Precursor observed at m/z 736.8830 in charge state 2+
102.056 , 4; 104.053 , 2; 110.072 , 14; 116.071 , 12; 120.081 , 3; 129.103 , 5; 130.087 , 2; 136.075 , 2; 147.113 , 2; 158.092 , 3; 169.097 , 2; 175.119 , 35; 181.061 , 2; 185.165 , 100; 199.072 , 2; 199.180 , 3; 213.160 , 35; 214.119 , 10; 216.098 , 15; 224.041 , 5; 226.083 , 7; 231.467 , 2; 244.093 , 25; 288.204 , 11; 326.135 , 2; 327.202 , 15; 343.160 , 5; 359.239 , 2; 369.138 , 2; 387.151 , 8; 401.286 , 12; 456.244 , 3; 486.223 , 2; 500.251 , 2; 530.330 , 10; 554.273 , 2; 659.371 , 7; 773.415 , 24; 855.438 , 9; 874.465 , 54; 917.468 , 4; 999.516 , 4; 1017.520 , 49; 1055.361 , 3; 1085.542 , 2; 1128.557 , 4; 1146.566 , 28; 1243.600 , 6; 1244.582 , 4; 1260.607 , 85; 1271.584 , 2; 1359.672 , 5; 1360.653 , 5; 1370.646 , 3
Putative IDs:
1) IVNEE[+14.0157]TNEELIR 90%
Elemental formula: C62H105N17O24
Theoretical neutral mass: 1471.7518 Da
Error: -0.3 ppm
Intensity explained: 85%
Cleavages seen: 11 of 11
Species: Bacillus subtilis
Neutral mass: 1471.751 Da
Order not shown by the fragments: none
Peaks accounted for: 102.056 E immonium | 158.092 y1-NH3 | 175.119 y1 | 185.165 a2 | 213.160 b2 | 214.119 internal VN | 216.098 internal TN | 226.083 internal NE-H2O | 244.093 internal NE | 288.204 y2 | 327.202 b3 | 343.160 internal VNE | 369.138 internal NEE[+14.0157]-H2O | 387.151 internal NEE[+14.0157] | 401.286 y3 | 456.244 b4 | 486.223 internal VNEE[+14.0157] | 530.330 y4 | 659.371 y5 | 773.415 y6 | 874.465 y7 | 999.516 y8-H2O | 1017.520 y8 | 1128.557 y9-H2O | 1146.566 y9 | 1260.607 y10 | 1359.672 y11

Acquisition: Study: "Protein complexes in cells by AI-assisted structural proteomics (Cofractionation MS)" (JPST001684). The sample derives from Bacillus subtilis subsp. subtilis str. 168. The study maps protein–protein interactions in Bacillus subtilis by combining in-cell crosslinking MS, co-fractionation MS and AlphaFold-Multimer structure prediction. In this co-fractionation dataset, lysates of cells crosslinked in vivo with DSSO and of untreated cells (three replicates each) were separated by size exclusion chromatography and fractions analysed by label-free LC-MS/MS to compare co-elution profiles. Sample details: strain: 168. The digest was prepared with trypsin. Spectra from Q Exactive.